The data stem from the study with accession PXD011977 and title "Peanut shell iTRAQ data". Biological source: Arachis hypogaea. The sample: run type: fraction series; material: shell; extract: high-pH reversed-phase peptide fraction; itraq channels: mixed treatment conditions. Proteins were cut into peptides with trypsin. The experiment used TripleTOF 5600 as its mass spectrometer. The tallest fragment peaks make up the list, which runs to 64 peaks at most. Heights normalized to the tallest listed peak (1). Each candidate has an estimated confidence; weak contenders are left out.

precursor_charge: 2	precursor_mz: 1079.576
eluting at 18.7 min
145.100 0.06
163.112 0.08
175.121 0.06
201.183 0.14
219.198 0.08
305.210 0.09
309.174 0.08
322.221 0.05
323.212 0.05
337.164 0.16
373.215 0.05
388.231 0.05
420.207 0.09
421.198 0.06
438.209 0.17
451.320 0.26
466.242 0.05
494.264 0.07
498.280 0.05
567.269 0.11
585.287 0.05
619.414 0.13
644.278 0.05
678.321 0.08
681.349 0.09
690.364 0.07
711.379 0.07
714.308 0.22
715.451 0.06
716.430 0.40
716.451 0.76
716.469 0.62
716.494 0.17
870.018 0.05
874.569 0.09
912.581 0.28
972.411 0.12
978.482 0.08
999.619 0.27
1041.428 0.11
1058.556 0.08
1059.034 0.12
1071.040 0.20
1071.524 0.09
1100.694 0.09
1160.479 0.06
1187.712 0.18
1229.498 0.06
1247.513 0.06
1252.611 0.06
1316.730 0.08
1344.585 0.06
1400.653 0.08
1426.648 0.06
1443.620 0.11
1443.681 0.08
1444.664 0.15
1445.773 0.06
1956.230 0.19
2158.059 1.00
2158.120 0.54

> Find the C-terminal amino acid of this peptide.
K, that is, lysine.

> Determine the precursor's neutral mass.
The value is 2157.137 Da, the product of (m/z − 1.00728) and 2.

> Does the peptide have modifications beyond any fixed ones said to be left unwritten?
Yes. Present: acetylation on the N-terminus and an iTRAQ 8-plex tag on K17.

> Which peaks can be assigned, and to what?
y1 451.320, y3 619.414, y4 716.469, y6 912.581, y7 999.619, precursor-NH3 2+ 1071.040, y9 1187.712, y10 1316.730, y11 1445.773, precursor 2158.120

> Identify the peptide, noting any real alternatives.
1. (ac)-GVHTFEEESTSPVPPAK(itraq8): secure, 99%

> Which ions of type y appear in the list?
y1, y3, y4, y6, y7, y9, y10 and y11.

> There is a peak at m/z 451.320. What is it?
The peak at m/z 451.320 is assigned to y1, which represents the last residue (K), charge 1+.

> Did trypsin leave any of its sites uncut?
The peptide contains none.

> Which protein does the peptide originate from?
Ara h 8 allergen isoform (Ahy_Scaffold6g108211, B0YIU5), residues 2 to 18 (other genes whose proteins hold it: 2).